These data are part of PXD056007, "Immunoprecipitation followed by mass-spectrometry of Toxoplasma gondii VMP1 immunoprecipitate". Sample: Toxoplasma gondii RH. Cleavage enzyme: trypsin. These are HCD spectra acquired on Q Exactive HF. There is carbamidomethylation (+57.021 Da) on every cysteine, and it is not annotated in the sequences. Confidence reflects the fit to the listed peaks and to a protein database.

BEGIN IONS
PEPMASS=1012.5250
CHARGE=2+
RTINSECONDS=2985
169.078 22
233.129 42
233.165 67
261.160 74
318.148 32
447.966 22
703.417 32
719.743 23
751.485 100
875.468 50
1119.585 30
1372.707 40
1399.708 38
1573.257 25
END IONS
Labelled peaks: y6 (703.417) | y8 (875.468) | y10 (1119.585) | y13 (1372.707) | b2 (261.160) | a2 (233.165)
Call: FLMPYGPVMLGDVSALWK, 90%
Mods: none
Chemical formula: C97H146N20O23S2
Error: +2.1 ppm
Explained intensity: 49%
Organism: Toxoplasma gondii
Stretches of unproven order: F1-L2, M3-Y5, G6-V8, M9-L10, G11-D12, V13-K18